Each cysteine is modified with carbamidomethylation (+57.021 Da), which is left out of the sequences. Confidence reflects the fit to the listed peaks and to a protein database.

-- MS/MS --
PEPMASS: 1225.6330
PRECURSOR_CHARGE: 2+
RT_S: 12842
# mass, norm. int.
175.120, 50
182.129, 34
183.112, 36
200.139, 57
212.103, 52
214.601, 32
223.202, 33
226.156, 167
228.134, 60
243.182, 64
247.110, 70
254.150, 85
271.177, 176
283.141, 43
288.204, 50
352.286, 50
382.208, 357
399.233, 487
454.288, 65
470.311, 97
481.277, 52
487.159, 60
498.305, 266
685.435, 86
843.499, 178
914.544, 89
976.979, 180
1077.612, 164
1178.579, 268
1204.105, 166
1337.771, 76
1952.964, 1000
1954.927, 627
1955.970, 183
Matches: {"(carb)-KVQVPNCDEIFYAGTGNLLLR": "very strong, 99%"}
Explained intensity: 68% | Protein: Coatomer subunit alpha (COPA, P53621) | Organism: Homo sapiens | Observed mass: 2449.251 Da | Order not shown by the fragments: K1-V2, P5-E9, I10-F11, G14-T15, G16-L19
Interpreted peaks: 175.120 y_1; 200.139 internal VQ-CO; 212.103 internal PN; 228.134 internal VQ; 243.182 a_2; 254.150 b_2-NH3; 271.177 b_2; 288.204 y_2; 382.208 b_3-NH3; 399.233 b_3; 470.311 a_4; 481.277 b_4-NH3; 487.159 internal PNCD; 498.305 b_4; 685.435 y_6; 843.499 y_8; 914.544 y_9; 976.979 y_17++; 1077.612 y_10; 1337.771 y_12; 1952.964 y_17

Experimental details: Taxonomy: Homo sapiens. Conditions of this sample: strain: LoVo. The proteins were cleaved with trypsin. The method of fragmentation was HCD.